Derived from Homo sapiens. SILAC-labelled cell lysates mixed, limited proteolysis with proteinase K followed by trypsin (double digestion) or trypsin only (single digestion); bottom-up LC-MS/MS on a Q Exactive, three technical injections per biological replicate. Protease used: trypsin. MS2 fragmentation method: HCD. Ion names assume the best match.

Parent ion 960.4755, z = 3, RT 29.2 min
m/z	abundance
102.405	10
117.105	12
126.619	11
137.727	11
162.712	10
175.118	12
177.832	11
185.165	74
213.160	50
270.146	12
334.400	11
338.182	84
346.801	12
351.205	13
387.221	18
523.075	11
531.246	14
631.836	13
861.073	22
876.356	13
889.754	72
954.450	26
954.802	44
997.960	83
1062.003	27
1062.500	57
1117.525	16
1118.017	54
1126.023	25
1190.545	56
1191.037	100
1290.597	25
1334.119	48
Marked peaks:
* 175.118 = y1 +R
* 338.182 = y2 +Y
* 631.836 = y10++
* 954.450 = y16++
* 997.960 = y17++ +S
* 1062.003 = y18++ +K
* 1126.023 = y19++ +Q
* 1190.545 = y20++ +E
* 1290.597 = y22++ +SI
* 1334.119 = y23++ +S
* 889.754 = y23+++
* 213.160 = b2 +VL
* 387.221 = b4 +SS
* 1117.525 = y19-NH3++
* 185.165 = a2
* 954.802 = prec-NH3+++
* 1062.500 = y18++ isotope
* 1191.037 = y20++ isotope
ID: VLSSIEQKSNEEGSEEKGPEVREYR, probable
Modified residues: none | Calculated mass: 2878.3945 Da | Error: +3.5 ppm | Matched intensity: 79% | Cleavages seen: 11 of 24 | Observed mass: 2878.405 Da | Order not fixed by the main ion series: V1-L2, N10-E15, E16-E23